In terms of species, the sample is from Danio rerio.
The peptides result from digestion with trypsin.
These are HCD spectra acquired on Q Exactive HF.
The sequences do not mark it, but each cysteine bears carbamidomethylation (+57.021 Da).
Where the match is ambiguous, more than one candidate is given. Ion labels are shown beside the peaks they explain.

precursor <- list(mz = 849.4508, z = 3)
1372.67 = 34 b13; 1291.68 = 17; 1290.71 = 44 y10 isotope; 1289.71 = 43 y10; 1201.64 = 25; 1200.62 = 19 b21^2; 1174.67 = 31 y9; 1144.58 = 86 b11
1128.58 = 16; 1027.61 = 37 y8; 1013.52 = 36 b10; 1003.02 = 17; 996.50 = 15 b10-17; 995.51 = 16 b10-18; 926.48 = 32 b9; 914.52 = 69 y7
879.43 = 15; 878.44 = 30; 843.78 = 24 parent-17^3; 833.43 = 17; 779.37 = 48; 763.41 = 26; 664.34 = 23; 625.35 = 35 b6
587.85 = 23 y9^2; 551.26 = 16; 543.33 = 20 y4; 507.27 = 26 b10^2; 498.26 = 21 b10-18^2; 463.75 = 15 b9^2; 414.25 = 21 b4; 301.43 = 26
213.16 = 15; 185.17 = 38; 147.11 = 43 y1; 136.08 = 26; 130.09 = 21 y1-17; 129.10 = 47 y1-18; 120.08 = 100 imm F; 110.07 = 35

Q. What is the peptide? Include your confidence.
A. SAVRPNPGFSMLDFLSQRPWLK
Assignment confidence: firm, 99%

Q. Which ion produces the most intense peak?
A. Identity of m/z 120.08: imm F - the immonium ion of phenylalanine.

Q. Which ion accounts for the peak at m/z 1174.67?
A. m/z 1174.67 is labelled y9, which refers to the last 9 residues (FLSQRPWLK), charge 1+.

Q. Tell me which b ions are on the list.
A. b4, b6, b9, b10, b11, b13 and b21.